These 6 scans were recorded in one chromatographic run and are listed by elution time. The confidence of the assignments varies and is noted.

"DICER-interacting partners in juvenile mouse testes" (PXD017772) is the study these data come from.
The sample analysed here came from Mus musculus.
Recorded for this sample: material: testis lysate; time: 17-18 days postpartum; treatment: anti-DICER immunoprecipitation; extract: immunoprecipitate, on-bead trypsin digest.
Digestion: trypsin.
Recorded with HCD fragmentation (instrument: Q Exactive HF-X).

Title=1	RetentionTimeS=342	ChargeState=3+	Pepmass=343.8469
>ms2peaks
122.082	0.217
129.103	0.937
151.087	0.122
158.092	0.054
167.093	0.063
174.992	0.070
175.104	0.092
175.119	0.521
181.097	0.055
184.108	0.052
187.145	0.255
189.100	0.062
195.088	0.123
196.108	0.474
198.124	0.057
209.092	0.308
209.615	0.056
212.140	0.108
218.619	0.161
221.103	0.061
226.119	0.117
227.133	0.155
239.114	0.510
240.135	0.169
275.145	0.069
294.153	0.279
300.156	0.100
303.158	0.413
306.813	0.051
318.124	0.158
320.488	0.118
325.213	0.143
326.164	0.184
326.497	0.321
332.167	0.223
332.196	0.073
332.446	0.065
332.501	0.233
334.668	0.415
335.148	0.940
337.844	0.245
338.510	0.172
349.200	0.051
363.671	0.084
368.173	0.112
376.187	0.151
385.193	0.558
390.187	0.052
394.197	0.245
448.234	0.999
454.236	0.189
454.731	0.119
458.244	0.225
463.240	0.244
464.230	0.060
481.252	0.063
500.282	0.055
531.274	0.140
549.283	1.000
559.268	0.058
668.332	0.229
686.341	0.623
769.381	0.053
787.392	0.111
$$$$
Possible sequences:
* NKTHTLC[Carbamidomethyl]R (confident)
Modifications: carbamidomethylation on C7; Elemental formula: C41H72N16O13S; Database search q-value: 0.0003; Stretches of unproven order: none
Peak assignments: y1+ at 175.119 | y2+ at 335.148 | y3+ at 448.234 | y4+ at 549.283 | y4++ at 275.145 | y5+ at 686.341 | y6+ at 787.392 | y6++ at 394.197 | y7++ at 458.244 | b4+ at 481.252 | y1-NH3+ at 158.092 | y2-NH3+ at 318.124 | y4-H2O+ at 531.274 | y5-H2O+ at 668.332 | y5-H2O++ at 334.668 | y6-H2O+ at 769.381 | y6-H2O++ at 385.193 | b2-NH3+ at 226.119 | b4-H2O+ at 463.240 | b4-NH3+ at 464.230 | precursor-H2O+++ at 337.844 | internal TH-H2O at 221.103 | internal TH at 239.114

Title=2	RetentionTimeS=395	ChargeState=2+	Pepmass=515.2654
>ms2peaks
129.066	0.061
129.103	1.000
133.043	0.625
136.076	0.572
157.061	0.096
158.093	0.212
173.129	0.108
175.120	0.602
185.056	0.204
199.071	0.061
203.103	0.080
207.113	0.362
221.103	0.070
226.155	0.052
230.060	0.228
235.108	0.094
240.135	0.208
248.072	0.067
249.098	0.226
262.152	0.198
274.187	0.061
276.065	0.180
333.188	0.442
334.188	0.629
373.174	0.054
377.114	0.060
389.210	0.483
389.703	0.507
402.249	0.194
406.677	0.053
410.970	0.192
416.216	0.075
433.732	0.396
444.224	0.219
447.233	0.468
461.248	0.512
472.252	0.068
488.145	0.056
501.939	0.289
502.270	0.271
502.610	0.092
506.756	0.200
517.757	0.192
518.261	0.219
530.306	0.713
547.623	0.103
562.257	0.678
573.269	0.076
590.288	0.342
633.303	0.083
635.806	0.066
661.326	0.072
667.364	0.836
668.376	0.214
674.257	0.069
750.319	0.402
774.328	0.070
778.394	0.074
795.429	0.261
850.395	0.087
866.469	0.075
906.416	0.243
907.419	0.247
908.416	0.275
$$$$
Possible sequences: unassigned

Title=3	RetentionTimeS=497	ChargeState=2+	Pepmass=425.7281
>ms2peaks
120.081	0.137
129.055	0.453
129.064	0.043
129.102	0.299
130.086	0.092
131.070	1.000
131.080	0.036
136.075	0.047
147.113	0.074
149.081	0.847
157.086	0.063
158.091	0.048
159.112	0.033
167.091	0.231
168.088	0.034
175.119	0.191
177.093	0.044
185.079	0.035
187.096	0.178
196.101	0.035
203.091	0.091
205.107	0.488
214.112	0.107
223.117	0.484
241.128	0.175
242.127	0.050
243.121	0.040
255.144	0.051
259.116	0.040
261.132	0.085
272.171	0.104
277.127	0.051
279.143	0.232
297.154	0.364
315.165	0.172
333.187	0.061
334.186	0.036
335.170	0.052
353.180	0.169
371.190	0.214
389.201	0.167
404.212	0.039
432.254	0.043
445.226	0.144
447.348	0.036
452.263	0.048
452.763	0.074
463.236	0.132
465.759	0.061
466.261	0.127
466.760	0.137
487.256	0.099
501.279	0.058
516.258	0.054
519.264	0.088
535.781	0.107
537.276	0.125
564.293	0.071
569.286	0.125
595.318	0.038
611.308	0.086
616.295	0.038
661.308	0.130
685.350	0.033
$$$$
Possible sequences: not identified

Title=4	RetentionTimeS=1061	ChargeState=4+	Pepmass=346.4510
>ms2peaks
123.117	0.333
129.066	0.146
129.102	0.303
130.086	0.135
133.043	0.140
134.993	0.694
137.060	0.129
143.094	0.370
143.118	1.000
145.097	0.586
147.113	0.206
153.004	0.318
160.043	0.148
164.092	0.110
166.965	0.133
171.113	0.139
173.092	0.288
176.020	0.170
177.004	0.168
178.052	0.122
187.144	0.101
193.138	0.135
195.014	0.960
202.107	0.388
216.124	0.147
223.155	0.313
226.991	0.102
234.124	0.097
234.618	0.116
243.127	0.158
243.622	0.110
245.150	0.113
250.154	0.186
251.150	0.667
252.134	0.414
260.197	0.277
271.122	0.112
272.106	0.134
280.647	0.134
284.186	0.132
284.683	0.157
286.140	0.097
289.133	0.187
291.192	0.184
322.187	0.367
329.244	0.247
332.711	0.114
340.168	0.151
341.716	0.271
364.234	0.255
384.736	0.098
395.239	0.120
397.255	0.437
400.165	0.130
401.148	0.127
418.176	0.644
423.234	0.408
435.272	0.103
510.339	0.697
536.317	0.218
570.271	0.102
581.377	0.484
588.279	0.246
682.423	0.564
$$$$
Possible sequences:
* C[Carbamidomethyl]KELGITALHIK (confident)
Modifications: carbamidomethylation on C1; Elemental formula: C61H107N17O17S; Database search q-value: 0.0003; Stretches of unproven order: C1-K2, L4-G5
Peak assignments: y1+ at 147.113 | y2+ at 260.197 | y3+ at 397.255 | y4+ at 510.339 | y5+ at 581.377 | y5++ at 291.192 | y6+ at 682.423 | y6++ at 341.716 | b2+ at 289.133 | b3+ at 418.176 | b5+ at 588.279 | y1-H2O+ at 129.102 | y1-NH3+ at 130.086 | y6-H2O++ at 332.711 | b2-H2O+ at 271.122 | b2-NH3+ at 272.106 | b3-H2O+ at 400.165 | b3-NH3+ at 401.148 | b5-H2O+ at 570.271 | a1+ at 133.043 | internal ALH at 322.187 | internal LHI at 364.234 | internal TALH at 423.234 | internal ALHI at 435.272

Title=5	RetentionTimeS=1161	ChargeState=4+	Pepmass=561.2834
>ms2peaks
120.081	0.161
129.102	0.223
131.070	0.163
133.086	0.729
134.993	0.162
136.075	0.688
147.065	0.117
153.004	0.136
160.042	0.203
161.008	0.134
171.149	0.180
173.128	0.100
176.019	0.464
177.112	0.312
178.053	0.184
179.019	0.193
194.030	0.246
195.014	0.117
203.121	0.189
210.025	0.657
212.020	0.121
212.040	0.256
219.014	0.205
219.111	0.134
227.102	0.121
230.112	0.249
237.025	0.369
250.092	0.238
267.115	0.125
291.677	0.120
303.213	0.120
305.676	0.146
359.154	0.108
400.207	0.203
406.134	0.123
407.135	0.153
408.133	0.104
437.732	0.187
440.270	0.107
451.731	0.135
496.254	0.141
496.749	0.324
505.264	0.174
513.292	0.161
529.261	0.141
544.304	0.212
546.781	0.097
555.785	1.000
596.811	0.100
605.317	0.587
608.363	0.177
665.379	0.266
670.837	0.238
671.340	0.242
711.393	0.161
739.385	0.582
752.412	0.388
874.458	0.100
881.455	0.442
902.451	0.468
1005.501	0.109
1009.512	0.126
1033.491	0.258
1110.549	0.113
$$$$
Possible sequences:
* GWRLPEYMVTQESGPAHRK (confident)
Modifications: none; Elemental formula: C99H152N30O28S; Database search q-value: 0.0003; Stretches of unproven order: G1-R3, P15-A16, R18-K19
Peak assignments: y2+ at 303.213 | y3+ at 440.270 | y5+ at 608.363 | y6+ at 665.379 | y7+ at 752.412 | y8+ at 881.455 | y9+ at 1009.512 | y9++ at 505.264 | y10+ at 1110.549 | y10++ at 555.785 | y11++ at 605.317 | y12++ at 670.837 | b3+ at 400.207 | b4+ at 513.292 | b5++ at 305.676 | b6+ at 739.385 | b7+ at 902.451 | b7++ at 451.731 | b8+ at 1033.491 | y1-H2O+ at 129.102 | y9-H2O++ at 496.254 | y9-NH3++ at 496.749 | y10-H2O++ at 546.781 | y11-NH3++ at 596.811 | a6+ at 711.393 | a7+ at 874.458 | internal PE at 227.102 | internal TQ at 230.112 | internal TQE at 359.154 | Imm-Y at 136.075 | y12++ isotope at 671.340

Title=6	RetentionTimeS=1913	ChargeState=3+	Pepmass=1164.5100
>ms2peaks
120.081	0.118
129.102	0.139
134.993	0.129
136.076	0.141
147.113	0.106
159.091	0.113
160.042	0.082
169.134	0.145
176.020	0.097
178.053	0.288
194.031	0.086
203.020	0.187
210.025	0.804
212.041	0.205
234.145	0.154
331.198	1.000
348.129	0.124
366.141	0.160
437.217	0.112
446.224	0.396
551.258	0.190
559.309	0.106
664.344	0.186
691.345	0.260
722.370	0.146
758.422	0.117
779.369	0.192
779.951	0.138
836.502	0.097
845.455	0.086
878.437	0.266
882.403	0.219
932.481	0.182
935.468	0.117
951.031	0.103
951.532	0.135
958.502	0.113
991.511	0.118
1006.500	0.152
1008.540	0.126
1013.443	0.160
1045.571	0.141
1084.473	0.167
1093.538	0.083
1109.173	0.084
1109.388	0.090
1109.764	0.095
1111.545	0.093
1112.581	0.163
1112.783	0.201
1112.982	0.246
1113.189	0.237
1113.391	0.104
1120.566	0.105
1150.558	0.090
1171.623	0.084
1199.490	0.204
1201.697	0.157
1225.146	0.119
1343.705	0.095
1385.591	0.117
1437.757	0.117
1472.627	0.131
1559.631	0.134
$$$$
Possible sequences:
* KASLGSM[Oxidation]PFASGLEDFDYSSWDAMC[Carbamidomethyl]YLDPSK (confident)
Modifications: oxidation on M7 and carbamidomethylation on C25; Elemental formula: C154H223N35O52S3; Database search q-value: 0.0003; Stretches of unproven order: K1-M7, P8-F9, L13-S19, W21-D22
Peak assignments: y1+ at 147.113 | y2+ at 234.145 | y3+ at 331.198 | y4+ at 446.224 | y5+ at 559.309 | y6+ at 722.370 | y7+ at 882.403 | y8+ at 1013.443 | y9+ at 1084.473 | y11+ at 1385.591 | y12+ at 1472.627 | b7+ at 691.345 | b9+ at 935.468 | b10+ at 1006.500 | b11+ at 1093.538 | b12+ at 1150.558 | y1-H2O+ at 129.102 | Imm-F at 120.081 | Imm-Y at 136.076 | Imm-W at 159.091